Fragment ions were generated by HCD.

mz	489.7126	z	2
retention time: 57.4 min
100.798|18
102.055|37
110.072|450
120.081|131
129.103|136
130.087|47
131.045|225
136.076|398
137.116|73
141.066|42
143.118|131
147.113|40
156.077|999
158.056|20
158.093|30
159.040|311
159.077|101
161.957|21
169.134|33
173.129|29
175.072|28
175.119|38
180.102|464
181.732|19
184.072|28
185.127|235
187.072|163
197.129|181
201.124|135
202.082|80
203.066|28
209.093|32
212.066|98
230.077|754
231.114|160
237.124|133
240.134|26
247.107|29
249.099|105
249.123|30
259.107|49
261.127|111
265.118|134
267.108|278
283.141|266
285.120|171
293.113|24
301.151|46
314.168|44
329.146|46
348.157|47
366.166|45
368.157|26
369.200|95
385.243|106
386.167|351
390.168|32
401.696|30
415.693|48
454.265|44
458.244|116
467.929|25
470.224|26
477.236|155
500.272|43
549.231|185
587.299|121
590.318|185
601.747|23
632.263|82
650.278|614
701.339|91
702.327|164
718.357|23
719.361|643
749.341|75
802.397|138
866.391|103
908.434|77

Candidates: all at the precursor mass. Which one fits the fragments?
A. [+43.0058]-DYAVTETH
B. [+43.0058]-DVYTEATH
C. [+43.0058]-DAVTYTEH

C: [+43.0058]-DAVTYTEH.

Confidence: high, 99%
Interpreted peaks: {"156.077": "y1", "230.077": "b2", "650.278": "y5", "110.072": "Imm-H", "136.076": "Imm-Y", "386.167": "y3", "159.040": "b1", "267.108": "y2-H2O", "131.045": "a1", "549.231": "y4", "285.120": "y2", "201.124": "internal-VT", "265.118": "internal-TY", "237.124": "internal-TY-CO", "212.066": "b2-H2O", "632.263": "y5-H2O", "202.082": "a2", "749.341": "y6", "348.157": "internal-TYT-H2O", "329.146": "b3", "301.151": "a3", "366.166": "internal-TYT", "102.055": "Imm-E", "247.107": "internal-TY-H2O", "173.129": "internal-VT-CO", "368.157": "y3-H2O"}